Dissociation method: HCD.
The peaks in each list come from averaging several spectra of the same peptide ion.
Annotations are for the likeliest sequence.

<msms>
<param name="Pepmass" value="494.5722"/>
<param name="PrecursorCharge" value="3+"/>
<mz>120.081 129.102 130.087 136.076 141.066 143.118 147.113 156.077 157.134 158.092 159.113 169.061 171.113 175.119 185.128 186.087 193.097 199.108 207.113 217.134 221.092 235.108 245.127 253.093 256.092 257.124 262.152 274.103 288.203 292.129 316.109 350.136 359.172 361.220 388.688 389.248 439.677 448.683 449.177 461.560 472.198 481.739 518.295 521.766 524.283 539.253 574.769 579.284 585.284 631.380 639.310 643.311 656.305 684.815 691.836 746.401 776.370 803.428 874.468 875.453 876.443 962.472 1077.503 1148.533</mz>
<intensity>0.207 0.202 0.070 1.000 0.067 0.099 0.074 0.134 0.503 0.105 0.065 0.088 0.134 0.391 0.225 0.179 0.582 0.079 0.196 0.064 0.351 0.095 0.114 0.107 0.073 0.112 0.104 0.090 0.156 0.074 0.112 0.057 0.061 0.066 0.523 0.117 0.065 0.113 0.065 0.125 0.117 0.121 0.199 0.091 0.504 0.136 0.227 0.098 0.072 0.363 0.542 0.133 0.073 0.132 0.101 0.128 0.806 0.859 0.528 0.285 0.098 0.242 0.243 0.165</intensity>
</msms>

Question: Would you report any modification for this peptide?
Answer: None.

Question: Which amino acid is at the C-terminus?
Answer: Residue: arginine (R).

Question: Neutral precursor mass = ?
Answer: Take the m/z, subtract 1.00728, multiply what remains by 3, and you get 1480.695 Da.

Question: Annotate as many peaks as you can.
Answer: 175.119 is y1; 262.152 is y2; 361.220 is y3; 524.283 is y4; 639.310 is y5; 776.370 is y6; 388.688 is y6(2+); 962.472 is y8; 481.739 is y8(2+); 1077.503 is y9; 539.253 is y9(2+); 1148.533 is y10; 574.769 is y10(2+); 656.305 is y11(2+); 684.815 is y12(2+); 171.113 is b2; 158.092 is y1-NH3; 245.127 is y2-NH3; 143.118 is a2; 193.097 is int(GY-CO); 207.113 is int(YA-CO); 221.092 is int(GY); 235.108 is int(YA); 253.093 is int(HD); 256.092 is int(ADS-H2O); 274.103 is int(ADS); 292.129 is int(GYA); 350.136 is int(YAD); 136.076 is Imm-Y

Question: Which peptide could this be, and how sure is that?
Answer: IGYADSVHDYVSR, probability 0.99

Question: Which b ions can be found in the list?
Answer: b2.

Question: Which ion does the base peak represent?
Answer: At m/z 136.076: Imm-Y, corresponding to the immonium ion of tyrosine.

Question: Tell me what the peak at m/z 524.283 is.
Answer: The signal at m/z 524.283 corresponds to y4, namely the last 4 residues (YVSR), charge 1+.

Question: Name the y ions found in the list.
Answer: y1, y2, y3, y4, y5, y6, y8, y9, y10, y11 and y12.